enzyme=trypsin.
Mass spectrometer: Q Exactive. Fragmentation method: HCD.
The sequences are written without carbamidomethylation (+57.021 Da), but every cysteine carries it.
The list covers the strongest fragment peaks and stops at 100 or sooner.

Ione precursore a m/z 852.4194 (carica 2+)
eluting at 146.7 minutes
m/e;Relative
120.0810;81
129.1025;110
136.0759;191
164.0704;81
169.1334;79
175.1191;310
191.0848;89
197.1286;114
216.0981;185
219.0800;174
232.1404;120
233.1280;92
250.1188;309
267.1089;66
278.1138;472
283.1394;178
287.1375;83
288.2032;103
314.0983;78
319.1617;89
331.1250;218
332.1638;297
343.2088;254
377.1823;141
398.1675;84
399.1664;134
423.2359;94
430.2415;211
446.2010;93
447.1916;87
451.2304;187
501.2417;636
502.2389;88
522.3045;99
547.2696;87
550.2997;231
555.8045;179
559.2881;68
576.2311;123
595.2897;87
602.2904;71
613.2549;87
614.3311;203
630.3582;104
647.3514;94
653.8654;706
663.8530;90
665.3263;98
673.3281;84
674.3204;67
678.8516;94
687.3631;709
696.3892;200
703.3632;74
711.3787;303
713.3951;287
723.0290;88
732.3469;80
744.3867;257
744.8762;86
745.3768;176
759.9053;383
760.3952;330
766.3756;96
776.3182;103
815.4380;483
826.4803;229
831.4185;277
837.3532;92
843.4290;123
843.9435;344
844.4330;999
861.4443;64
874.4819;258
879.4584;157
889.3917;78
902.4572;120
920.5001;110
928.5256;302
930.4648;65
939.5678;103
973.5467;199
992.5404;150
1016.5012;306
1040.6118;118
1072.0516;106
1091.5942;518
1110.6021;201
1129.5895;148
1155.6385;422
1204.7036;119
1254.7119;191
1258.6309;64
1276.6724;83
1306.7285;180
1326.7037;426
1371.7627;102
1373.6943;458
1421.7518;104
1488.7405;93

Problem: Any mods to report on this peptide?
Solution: No, there is none to report.

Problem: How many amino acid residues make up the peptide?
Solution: The peptide has 16 residues.

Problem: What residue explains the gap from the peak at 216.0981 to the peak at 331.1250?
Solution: Taking the difference yields 115.0269, in agreement with aspartate (D), residue mass 115.0269.

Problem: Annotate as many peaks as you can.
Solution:
175.1191 → y1 +R
343.2088 → y3 +PA
430.2415 → y4 +S
630.3582 → y6 +SL
815.4380 → y8 +AN
928.5256 → y9 +I
1091.5942 → y10 +Y
1276.6724 → y12 +GQ
687.3631 → y13++ +P
1488.7405 → y14 +D
744.8762 → y14++
216.0981 → b2 +SQ
331.1250 → b3 +D
613.2549 → b6 +PGQ
776.3182 → b7 +Y
678.8516 → y13-NH3++
314.0983 → b3-NH3
843.4290 → parent-H2O++
283.1394 → internal PGQ
398.1675 → internal QDPG
446.2010 → internal PGQY
559.2881 → internal PGQYI
136.0759 → Imm-Y

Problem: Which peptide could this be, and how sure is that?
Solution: SQDPGQYIANSLSPAR (99%)

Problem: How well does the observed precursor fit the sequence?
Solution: Theory gives m/z 852.4210; the error is then -1.9 ppm.

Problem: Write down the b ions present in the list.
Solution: b2, b3, b6 and b7.

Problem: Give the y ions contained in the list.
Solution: y1, y3, y4, y6, y8, y9, y10, y12, y13 and y14.